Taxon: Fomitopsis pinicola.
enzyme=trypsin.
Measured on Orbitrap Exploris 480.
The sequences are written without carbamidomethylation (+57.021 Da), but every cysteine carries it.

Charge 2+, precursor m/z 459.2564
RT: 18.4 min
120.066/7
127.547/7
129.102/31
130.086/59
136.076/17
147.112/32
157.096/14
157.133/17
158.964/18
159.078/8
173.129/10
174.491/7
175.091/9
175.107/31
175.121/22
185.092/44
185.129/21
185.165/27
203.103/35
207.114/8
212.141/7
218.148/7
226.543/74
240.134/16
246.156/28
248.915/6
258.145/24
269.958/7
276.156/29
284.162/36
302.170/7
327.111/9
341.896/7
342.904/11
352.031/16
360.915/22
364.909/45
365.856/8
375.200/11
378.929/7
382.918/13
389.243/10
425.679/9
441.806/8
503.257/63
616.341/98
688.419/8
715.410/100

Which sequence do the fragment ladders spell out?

At charge 2+, a precursor m/z of 459.2564 gives a neutral mass of 916.498 Da.

y ions, from the C-terminus, starting at water plus a proton (19.018):
y1 175.121: +156.103 = R
y2 246.156: +71.035 = A
y3 375.200: +129.044 = E
y4 503.257: +128.057 = Q
y5 616.341: +113.084 = L/I
y6 715.410: +99.069 = V
Spacing between the final y ion and MH+: 202.10 = a gap (could be A + M, or T + T, in either order)

b fragments, read from the N-terminus, starting with one proton (1.007):
b2 203.103: +202.096 = a gap (could be A + M, or T + T, in either order)
b3 302.170: +99.067 = V

From these steps alone: <gap 202.096>VLQEAR. L = Leu or Ile.

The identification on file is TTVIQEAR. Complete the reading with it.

- TT: calculated 202.095, observed 202.096
The peptide's calculated mass is 916.498 Da.

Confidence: 0.99
Ions assigned:
ion	m/z
a2	175.107
y1	175.121
b2-H2O	185.092
b2	203.103
y2	246.156
b3-H2O	284.162
b3	302.170
y3	375.200
y4	503.257
y5	616.341
y6	715.410